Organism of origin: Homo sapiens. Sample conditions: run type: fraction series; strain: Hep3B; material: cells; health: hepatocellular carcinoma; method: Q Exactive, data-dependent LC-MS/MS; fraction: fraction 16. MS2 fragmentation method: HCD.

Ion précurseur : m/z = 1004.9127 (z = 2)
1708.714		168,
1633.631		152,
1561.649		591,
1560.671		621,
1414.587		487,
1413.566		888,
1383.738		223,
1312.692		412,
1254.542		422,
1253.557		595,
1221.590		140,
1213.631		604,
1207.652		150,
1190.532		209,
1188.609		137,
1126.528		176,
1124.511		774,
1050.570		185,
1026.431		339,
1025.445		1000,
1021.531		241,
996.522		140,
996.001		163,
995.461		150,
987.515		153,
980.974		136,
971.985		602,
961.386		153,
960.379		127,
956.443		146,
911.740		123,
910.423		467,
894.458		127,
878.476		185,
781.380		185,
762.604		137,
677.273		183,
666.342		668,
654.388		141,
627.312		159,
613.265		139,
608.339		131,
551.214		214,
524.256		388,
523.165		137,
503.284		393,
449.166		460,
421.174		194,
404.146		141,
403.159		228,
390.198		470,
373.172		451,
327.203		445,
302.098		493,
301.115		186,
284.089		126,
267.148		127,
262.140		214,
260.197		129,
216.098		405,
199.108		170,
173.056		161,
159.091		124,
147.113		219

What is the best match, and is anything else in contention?
GN[+0.9840]EFFC[+57.0215]EVDEDYIQDK (0.99)

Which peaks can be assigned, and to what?
y1 (147.113), b2 (173.056), y2 (262.140), b3-H2O (284.089), b3 (302.098), y3-NH3 (373.172), y3 (390.198), a4 (421.174), b4 (449.166), y4 (503.284), DEDY internal (523.165), y5 (666.342), y6 (781.380), y7 (910.423), y8 (1025.445), y9 (1124.511), y10 (1253.557)

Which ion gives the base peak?
The annotation at m/z 1025.445 is y8, which stands for the last 8 residues (DEDYIQDK), charge 1+.

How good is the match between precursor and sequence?
The mass error is +3.2 ppm, as the calculated m/z is 1004.9095.